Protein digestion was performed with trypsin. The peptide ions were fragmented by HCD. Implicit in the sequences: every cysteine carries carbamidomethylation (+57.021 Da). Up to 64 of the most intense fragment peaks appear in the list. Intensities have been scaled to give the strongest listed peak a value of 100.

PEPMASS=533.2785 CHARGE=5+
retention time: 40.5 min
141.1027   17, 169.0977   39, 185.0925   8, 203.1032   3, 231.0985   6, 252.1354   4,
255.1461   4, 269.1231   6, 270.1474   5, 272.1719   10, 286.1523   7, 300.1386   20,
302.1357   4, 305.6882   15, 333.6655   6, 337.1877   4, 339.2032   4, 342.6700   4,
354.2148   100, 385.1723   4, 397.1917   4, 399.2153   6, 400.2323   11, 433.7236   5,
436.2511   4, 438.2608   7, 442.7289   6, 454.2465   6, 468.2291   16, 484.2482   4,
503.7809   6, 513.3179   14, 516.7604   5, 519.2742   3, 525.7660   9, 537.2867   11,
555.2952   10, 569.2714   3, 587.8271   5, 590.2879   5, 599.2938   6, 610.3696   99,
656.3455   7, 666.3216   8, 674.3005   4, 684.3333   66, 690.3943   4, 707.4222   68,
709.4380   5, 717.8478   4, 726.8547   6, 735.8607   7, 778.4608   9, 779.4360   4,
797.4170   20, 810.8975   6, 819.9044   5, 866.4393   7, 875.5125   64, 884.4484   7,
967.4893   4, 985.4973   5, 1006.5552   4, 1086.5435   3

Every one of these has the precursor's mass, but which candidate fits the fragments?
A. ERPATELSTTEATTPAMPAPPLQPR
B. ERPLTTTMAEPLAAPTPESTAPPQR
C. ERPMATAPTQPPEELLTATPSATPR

ERPATELSTTEATTPAMPAPPLQPR (A).

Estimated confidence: 99%
Fragment assignments: 141.10 int(PA-CO); 169.10 int(PA); 185.09 int(TT-H2O); 203.10 int(TT); 231.10 int(TE); 252.14 int(PAT-H2O); 255.15 y2-NH3; 269.12 b2-NH3; 270.15 int(PAT); 272.17 y2; 286.15 b2; 300.14 int(PAM); 302.14 int(ATE); 305.69 y5^2; 333.67 b6-H2O^2; 339.20 int(PLQ); 342.67 b6^2; 354.21 y6^2; 397.19 int(PAMP); 399.22 b7^2; 400.23 y3; 433.72 b8-H2O^2; 438.26 y8^2; 442.73 b8^2; 454.25 b4; 468.23 int(PAMPA); 484.25 b9-H2O^2; 503.78 y9^2; 513.32 y4; 555.30 b5; 587.83 y11^2; 599.29 b11-H2O^2; 610.37 y5; 666.32 b6-H2O; 684.33 b6; 690.39 y6-NH3; 707.42 y6; 735.86 b14-H2O^2; 778.46 y7; 797.42 b7; 819.90 b16-H2O^2; 866.44 b8-H2O; 875.51 y8; 884.45 b8; 967.49 b9-H2O; 985.50 b9; 1006.56 y9; 1086.54 b10